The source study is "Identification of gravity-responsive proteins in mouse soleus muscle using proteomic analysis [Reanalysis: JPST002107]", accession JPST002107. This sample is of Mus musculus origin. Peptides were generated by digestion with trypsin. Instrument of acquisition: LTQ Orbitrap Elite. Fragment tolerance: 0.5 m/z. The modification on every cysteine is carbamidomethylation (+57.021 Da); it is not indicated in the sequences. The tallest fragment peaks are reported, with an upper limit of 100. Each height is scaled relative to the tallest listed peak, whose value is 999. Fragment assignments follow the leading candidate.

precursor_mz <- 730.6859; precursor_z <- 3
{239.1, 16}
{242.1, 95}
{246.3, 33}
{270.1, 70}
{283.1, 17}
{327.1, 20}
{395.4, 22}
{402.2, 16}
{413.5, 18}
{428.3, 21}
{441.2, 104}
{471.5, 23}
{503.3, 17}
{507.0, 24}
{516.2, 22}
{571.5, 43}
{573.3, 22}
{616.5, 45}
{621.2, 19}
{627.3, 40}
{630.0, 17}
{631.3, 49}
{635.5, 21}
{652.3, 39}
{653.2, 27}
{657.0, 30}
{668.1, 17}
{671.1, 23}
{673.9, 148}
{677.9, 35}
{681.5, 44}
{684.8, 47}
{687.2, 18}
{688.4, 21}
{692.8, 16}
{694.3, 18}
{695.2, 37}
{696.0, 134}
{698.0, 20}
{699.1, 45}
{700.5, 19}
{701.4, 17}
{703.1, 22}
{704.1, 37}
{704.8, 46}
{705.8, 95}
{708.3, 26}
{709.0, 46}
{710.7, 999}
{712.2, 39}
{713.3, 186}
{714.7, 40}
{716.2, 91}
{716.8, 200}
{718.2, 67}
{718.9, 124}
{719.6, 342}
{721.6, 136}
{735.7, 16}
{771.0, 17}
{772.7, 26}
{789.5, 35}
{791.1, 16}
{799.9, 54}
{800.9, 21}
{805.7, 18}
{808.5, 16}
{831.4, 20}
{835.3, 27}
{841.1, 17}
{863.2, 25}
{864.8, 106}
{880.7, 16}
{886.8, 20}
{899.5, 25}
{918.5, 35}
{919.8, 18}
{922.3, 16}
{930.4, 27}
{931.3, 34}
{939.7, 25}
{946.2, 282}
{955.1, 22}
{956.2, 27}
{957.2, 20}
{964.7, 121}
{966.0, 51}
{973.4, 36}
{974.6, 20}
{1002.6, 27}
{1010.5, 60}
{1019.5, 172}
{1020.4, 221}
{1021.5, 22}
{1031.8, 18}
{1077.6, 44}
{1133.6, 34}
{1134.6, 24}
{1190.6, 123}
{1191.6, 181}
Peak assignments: 246.3: y2, 789.5: y7, 918.5: y8, 616.5: y11²⁺, 799.9: y14²⁺, 864.8: y15²⁺, 946.2: y16²⁺, 673.9: y17³⁺, 721.6: b5
Candidates:
* [Carbamyl]-QKYEETHAELEASQKEAR (confidence 0.65)
* QK[Carbamyl]YEETHAELEASQKEAR (confidence 0.20)
The peaks do not settle the modification site.
Protein's organism: Mus musculus
Measured neutral mass: 2189.036 Da